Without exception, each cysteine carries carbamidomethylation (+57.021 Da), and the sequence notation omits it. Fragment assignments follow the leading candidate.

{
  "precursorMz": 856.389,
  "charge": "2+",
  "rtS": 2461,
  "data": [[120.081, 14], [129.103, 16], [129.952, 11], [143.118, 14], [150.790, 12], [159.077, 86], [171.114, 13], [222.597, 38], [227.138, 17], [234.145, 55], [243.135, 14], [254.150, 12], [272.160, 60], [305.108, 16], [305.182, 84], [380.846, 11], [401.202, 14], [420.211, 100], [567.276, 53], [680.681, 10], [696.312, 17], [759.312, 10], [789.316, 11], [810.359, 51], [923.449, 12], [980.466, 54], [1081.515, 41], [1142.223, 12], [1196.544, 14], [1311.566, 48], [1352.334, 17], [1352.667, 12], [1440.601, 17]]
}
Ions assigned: 234.15 -> y_2 +SK, 305.18 -> y_3 +A, 420.21 -> y_4 +N(deam), 567.28 -> y_5 +F, 696.31 -> y_6 +E, 810.36 -> y_7 +N, 923.45 -> y_8 +I, 980.47 -> y_9 +G, 1081.52 -> y_10 +T, 1196.54 -> y_11 +D, 1311.57 -> y_12 +D, 1440.60 -> y_13 +E, 159.08 -> b_2 +TG, 272.16 -> b_3 +L, 401.20 -> b_4 +E, 789.32 -> b_8, 129.10 -> y_1-H2O, 254.15 -> b_3-H2O, 143.12 -> int. GL-CO, 171.11 -> int. GL, 243.14 -> int. LE, 120.08 -> F immonium
Peptide call: TGLEDDTGINEFN(deam)ASK, 99%
PTMs: deamidation on N13
Formula: C71H110N18O31
Monoisotopic mass: 1710.7584 Da
Bonds covered: 13 of 15
Protein match: Uncharacterized protein (SMACR_09109, A0A8S8ZIB2)
Location: 34-49

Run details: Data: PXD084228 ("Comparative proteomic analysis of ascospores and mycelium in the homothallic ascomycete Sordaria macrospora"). Species: Sordaria macrospora. Conditions of this sample: genotype: wild type; medium: SWG medium. The digestion used trypsin. Peptides were fragmented with HCD and the spectra were recorded on Q Exactive HF.